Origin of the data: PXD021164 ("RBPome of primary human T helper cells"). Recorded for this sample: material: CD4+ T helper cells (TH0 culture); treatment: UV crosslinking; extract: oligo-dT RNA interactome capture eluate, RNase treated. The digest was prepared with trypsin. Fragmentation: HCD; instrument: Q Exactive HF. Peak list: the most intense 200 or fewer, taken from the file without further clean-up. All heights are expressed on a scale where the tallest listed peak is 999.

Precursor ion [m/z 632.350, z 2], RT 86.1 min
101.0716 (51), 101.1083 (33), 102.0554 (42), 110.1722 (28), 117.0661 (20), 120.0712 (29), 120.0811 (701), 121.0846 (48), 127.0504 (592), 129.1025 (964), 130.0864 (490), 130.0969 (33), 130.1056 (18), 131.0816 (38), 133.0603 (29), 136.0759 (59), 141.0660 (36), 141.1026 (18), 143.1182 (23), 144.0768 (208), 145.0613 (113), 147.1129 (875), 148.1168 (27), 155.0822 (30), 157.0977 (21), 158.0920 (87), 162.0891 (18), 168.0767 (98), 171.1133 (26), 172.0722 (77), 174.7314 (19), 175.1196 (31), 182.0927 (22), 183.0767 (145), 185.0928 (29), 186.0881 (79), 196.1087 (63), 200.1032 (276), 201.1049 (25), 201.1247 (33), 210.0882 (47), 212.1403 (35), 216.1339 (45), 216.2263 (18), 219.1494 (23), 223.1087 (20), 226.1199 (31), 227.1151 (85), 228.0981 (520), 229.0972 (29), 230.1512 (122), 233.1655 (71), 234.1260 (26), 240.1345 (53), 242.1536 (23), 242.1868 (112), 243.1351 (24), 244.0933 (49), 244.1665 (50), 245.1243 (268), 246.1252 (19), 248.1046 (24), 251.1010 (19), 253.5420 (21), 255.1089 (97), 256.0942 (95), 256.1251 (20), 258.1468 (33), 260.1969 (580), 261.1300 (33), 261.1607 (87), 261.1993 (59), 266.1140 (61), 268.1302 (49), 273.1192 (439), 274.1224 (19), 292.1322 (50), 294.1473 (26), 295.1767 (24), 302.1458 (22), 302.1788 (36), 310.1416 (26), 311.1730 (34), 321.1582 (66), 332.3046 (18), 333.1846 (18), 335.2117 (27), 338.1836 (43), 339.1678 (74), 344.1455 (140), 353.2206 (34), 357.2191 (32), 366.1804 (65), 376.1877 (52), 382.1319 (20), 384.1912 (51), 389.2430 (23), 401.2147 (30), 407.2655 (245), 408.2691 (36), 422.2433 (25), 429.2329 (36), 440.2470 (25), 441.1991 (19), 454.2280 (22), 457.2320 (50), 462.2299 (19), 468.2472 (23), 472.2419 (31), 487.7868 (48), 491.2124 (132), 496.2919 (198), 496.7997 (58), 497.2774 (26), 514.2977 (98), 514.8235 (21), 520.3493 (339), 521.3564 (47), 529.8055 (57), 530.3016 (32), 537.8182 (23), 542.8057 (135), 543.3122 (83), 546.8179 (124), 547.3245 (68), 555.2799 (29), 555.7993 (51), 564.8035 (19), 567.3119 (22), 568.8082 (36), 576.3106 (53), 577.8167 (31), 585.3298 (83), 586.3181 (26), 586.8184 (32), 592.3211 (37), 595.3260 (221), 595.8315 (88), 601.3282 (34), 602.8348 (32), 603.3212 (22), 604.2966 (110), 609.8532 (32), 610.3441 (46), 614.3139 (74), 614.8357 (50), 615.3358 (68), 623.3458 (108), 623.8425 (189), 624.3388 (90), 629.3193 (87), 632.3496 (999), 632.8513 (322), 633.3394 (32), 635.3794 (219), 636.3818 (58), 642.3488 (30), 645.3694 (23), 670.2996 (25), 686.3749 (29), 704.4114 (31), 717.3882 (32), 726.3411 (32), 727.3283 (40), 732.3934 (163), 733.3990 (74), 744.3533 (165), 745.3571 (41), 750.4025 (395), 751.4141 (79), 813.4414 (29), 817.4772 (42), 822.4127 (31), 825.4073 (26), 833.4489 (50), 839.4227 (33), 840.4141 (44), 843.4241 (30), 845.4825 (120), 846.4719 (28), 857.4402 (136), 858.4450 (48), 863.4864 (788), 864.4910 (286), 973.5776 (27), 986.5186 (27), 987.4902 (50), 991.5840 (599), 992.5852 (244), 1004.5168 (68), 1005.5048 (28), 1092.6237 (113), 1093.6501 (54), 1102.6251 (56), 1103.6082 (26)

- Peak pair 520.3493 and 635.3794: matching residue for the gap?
  Delta = 115.0301; match: aspartate (D) (residue mass 115.0269).

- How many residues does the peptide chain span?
  Residues: 10.

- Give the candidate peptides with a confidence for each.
  [Carbamidomethyl]-NTKLDDLFLK [good, 85%]; else none of these [speculative, 15%]

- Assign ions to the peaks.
  y1 +K = 147.1129; y2 +L = 260.1969; y3 +F = 407.2655; y4 +L = 520.3493; y5 +D = 635.3794; y6 +D = 750.4025; y7 +L = 863.4864; y8 +K = 991.5840; y8 2+ = 496.2919; y9 +T = 1092.6237; y9 2+ = 546.8179; b1 +[Carbamidomethyl]-N = 172.0722; b2 +T = 273.1192; b3 +K = 401.2147; b4 +L = 514.2977; b5 +D = 629.3193; b6 +D = 744.3533; b7 +L = 857.4402; y1-H2O = 129.1025; y1-NH3 = 130.0864; y2-H2O = 242.1868; y6-H2O = 732.3934; y7-H2O = 845.4825; y8-H2O = 973.5776; y8-NH3 2+ = 487.7868; y9-H2O 2+ = 537.8182; b2-H2O = 255.1089; b2-NH3 = 256.0942; b3-NH3 = 384.1912; b6-H2O = 726.3411; b6-NH3 = 727.3283; b7-H2O = 839.4227; b7-NH3 = 840.4141; a1 = 144.0768; a2 = 245.1243; a5 = 601.3282; parent-H2O 2+ = 623.3458; parent-NH3 2+ = 623.8425; parent 2+ = 632.3496; int. TK-H2O = 212.1403; int. TK = 230.1512; int. LF-CO = 233.1655; int. LF = 261.1607; int. LDD = 344.1455; int. DLF = 376.1877; int. LDDL = 457.2320; int. KLDD = 472.2419; int. DDLF = 491.2124; imm. K = 101.1083; imm. F = 120.0811; imm. F isotope = 121.0846; y1-H2O isotope = 130.1056; y1 isotope = 148.1168; a2 isotope = 246.1252; y2 isotope = 261.1993; b2 isotope = 274.1224; y3 isotope = 408.2691; y4 isotope = 521.3564; y9 2+ isotope = 547.3245; parent-NH3 2+ isotope = 624.3388; parent 2+ isotope = 632.8513; y5 isotope = 636.3818; y6-H2O isotope = 733.3990; b6 isotope = 745.3571; b7 isotope = 858.4450; y7 isotope = 864.4910; y8 isotope = 992.5852

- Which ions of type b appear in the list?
  b1, b2, b3, b4, b5, b6 and b7.